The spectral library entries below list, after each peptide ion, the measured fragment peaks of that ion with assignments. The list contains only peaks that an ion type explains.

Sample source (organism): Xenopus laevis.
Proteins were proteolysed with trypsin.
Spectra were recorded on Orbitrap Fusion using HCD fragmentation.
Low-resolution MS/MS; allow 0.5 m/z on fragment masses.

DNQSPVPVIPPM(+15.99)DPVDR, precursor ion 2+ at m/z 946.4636
175.2/22 <y1>
213.2/10 <b2-NH3>
341.0/9 <b3-NH3>
358.2/30 <b3>
445.0/18 <b4>
471.7/33 <y8++>
486.1/48 <y4>
525.2/9 <b5-NH3>
528.3/9 <y9++>
601.4/17 <y5>
626.2/15 <y11++>
641.3/13 <b6>
721.3/17 <b7-NH3>
768.1/20 <y14++>
845.4/16 <y7>
932.2/24 <b9-H2O>
942.3/100 <y8>
943.4/65 <y8 13C>
1055.4/25 <y9>
1154.3/11 <y10>
1251.5/79 <y11>
1252.6/21 <y11 13C>
1350.6/20 <y12>
1351.6/9 <y12 13C>
1447.6/28 <y13>
1448.7/19 <y13 13C>
Match probability: 99%

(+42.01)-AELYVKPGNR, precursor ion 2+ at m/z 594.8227
136.0/47 <immonium Y>
175.1/23 <y1>
243.1/62 <b2>
328.2/23 <a3 or y3-H2O>
356.1/91 <b3>
357.1/22 <b3 13C>
417.4/26 <y7++>
426.2/19 <y4-NH3>
443.2/100 <y4>
444.2/26 <y4 13C>
473.8/32 <y8++>
519.1/27 <b4>
571.3/63 <y5>
572.2/23 <y5 13C>
670.3/79 <y6>
671.3/37 <y6 13C>
833.4/68 <y7>
946.4/44 <y8>
947.5/17 <y8 13C>
1075.5/6 <y9>
1076.4/4 <y9 13C>
Match probability: 99%

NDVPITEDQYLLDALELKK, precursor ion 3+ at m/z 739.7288
129.1/28 <y1-H2O>
136.1/29 <immonium Y>
147.1/9 <y1>
230.0/96 <b2>
270.1/13 <b5++>
311.1/9 <b3-H2O>
329.1/50 <b3>
388.2/7 <y3>
517.2/9 <y4>
630.5/14 <y16+++ or y5>
701.3/15 <y6>
816.2/20 <y7>
817.4/12 <y7 13C>
840.0/17 <y14++>
929.4/24 <y8>
930.4/18 <y8 13C>
945.2/100 <y16++>
1042.4/21 <y9>
1043.6/14 <y9 13C>
1205.5/10 <y10>
1206.6/9 <y10 13C>
1333.7/5 <y11>
1334.8/5 <y11 13C>
1448.7/9 <y12>
1449.7/10 <y12 13C>
1577.9/5 <y13>
1578.7/5 <y13 13C>
1661.8/3 <y14-NH3>
1678.8/7 <y14>
Match probability: 99%

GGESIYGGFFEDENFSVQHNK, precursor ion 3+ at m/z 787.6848
129.0/66 <y1-H2O>
136.1/89 <immonium Y>
244.1/90 <b3>
261.1/52 <y2>
313.1/100 <b4-H2O or y5++>
331.1/37 <b4>
398.2/99 <y3>
508.3/24 <b10++ or y4-H2O>
526.2/53 <y4>
573.2/26 <b11++>
625.2/26 <y5>
712.3/64 <y6>
747.5/38 <y12++>
820.8/26 <y13++>
849.4/27 <y14++>
859.4/41 <y7>
877.7/27 <y15++>
918.8/30 <b17++>
959.6/87 <y16++>
973.4/68 <y8>
974.4/30 <y8 13C>
1102.5/35 <y9>
1103.4/28 <y9 13C>
1200.5/18 <y10-NH3>
1217.5/58 <y10>
1218.5/42 <y10 13C>
1346.6/42 <y11>
1476.6/14 <y12-NH3>
1493.7/28 <y12>
1494.7/17 <y12 13C>
1623.7/4 <y13-NH3>
1754.8/3 <y15>
1755.9/2 <y15 13C>
Match probability: 99%

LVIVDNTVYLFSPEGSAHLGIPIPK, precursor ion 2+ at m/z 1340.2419
213.1/6 <b2>
244.2/9 <y2>
326.2/3 <b3>
425.2/3 <b4>
454.3/6 <y4>
624.3/3 <y6>
737.3/5 <b7-H2O>
836.5/3 <b8-H2O>
854.4/2 <b8>
927.7/100 <y9-H2O>
1000.5/3 <b9-NH3>
1089.5/3 <y11>
1090.6/2 <y11 13C>
1112.6/23 <b10-H2O>
1113.3/31 <b21++>
1315.6/7 <y13>
1402.7/8 <y14>
1403.6/5 <y14 13C>
1549.7/5 <y15>
1550.7/4 <y15 13C>
1662.9/3 <y16>
1663.9/3 <y16 13C>
Match probability: 99%

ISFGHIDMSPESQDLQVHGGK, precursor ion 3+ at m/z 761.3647
129.1/100 <y1-H2O>
147.1/21 <y1>
173.1/28 <a2>
201.1/33 <b2>
244.1/19 <y3-NH3>
261.1/81 <y3>
272.1/36 <b5++>
357.0/18 <y10+++>
398.1/89 <y4>
485.8/22 <b9-H2O++>
497.2/52 <y5>
534.8/34 <y10++>
542.2/39 <b5>
543.2/47 <b10++>
625.3/38 <y6>
648.3/43 <y12++>
655.2/27 <b6>
738.4/35 <y7>
770.3/63 <b7>
771.3/34 <b7 13C>
773.1/34 <b14++>
836.3/22 <y8-NH3>
853.4/93 <y8>
854.4/49 <y8 13C>
970.3/78 <b9-H2O>
971.4/47 <b9-H2O 13C>
988.4/91 <b9>
1067.4/24 <b10-H2O>
1068.4/80 <y10 or b20++>
1180.5/14 <y11-NH3>
1197.5/26 <y11>
1198.5/22 <y11 13C>
1214.5/24 <b11>
1215.5/23 <b11 13C>
1294.5/26 <y12>
1295.6/23 <y12 13C>
1301.4/10 <b12>
1302.5/7 <b12 13C>
1381.6/5 <y13>
1412.5/3 <b13-NH3>
1495.6/4 <y14-NH3>
1627.6/2 <y15>
1640.6/3 <b15-NH3>
1740.7/2 <y16>
Match probability: 99%